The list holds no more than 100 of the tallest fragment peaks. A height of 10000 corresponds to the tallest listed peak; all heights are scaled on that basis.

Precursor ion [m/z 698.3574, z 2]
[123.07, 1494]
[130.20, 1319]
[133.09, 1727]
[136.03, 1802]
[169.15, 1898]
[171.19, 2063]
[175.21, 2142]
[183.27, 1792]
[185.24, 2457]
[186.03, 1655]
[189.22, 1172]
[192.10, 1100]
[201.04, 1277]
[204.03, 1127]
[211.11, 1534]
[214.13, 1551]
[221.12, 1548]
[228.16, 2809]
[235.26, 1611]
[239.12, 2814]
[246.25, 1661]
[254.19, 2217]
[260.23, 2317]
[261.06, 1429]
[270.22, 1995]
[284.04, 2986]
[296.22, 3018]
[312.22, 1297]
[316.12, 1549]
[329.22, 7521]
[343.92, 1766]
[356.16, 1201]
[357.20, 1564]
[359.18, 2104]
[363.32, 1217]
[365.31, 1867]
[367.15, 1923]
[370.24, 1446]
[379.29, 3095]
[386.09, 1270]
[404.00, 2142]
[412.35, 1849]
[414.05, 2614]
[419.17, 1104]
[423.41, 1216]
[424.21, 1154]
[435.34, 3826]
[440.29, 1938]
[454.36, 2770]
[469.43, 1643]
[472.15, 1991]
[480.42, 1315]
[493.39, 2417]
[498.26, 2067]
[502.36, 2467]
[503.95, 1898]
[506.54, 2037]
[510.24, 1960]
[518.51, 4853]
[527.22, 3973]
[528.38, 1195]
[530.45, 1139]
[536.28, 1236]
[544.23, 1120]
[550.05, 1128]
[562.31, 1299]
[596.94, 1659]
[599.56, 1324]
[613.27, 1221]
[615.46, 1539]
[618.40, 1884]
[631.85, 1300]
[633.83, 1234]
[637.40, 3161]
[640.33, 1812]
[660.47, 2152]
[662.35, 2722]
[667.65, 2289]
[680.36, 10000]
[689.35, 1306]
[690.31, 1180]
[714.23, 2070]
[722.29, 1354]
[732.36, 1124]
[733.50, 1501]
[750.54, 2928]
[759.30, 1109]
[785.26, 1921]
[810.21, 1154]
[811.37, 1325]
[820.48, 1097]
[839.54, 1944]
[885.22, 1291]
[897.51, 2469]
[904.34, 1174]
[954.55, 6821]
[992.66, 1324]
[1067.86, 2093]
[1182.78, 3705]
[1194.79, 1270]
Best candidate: VNDLGFIMAPYR
Estimated confidence: 99%
Mods: none; Chemical formula: C64H98N16O17S; Mass error: -1.0 ppm; Share of listed intensity explained: 19%; Cleavages seen: 8 of 11; Organism: Deinococcus radiodurans
Peak annotations: 136.03 (imm Y) | 175.21 (y1) | 214.13 (b2) | 312.22 (b3-17) | 329.22 (b3) | 435.34 (y3) | 637.40 (y5) | 689.35 (precursor-18(2+)) | 750.54 (y6) | 897.51 (y7) | 954.55 (y8) | 1182.78 (y10)

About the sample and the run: Peptides were produced with trypsin as the protease. Ion dissociation was performed by HCD. Fragment m/z values are accurate only to about 0.5.